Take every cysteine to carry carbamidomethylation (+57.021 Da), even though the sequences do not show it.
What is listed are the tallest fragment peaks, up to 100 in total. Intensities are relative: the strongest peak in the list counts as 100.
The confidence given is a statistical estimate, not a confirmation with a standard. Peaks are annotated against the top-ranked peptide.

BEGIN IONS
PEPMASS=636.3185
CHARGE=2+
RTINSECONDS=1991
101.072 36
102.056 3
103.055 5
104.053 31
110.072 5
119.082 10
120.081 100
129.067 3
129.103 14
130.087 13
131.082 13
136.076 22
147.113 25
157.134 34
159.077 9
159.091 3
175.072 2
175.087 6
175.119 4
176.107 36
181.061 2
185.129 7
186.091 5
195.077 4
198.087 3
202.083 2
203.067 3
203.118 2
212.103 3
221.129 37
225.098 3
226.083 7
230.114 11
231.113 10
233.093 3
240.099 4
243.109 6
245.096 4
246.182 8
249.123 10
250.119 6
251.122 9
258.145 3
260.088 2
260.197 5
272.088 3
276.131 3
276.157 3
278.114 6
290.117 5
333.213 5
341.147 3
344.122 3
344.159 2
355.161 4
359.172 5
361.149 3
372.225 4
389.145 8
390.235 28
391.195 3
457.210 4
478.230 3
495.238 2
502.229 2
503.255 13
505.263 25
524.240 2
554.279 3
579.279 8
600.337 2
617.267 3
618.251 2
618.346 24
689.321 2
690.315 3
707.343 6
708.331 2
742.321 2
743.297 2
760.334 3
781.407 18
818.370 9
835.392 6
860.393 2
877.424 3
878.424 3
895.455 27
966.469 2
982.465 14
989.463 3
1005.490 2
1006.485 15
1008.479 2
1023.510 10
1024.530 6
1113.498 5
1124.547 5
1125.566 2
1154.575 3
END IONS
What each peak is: 120.081 imm F, 221.129 a2, 101.072 imm Q, 390.235 y4, 895.455 y8, 147.113 y1, 505.263 y5, 618.346 y6, 136.076 imm Y, 781.407 y7, 1006.485 y9-NH3, 129.103 y1-H2O, 130.087 y1-NH3, 503.255 y9-H2O++, 230.114 int(TQ), 1023.510 y9, 231.113 b2-H2O, 249.123 b2, 246.182 y2, 278.114 int(NY), 243.109 int(QN), 250.119 int(NY-CO), 359.172 b3-H2O, 333.213 y3, 372.225 y4-H2O, 878.424 y8-NH3, 212.103 int(TQ-H2O), 391.195 int(NYL), 260.088 int(DGS), 344.159 int(TQN), 600.337 y6-H2O
Ranked matches:
- FTQNYLDGSVK: 0.99
Modifications: none
Molecular formula: C57H86N14O19
Calculated monoisotopic mass: 1270.6194 Da
Precursor error: +2.4 ppm
Explained intensity: 57%
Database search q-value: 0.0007
Precursor neutral mass: 1270.622 Da
Order not fixed by the main ion series: F1-T2

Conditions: Peptides were produced with trypsin as the protease. Ion dissociation was performed by HCD.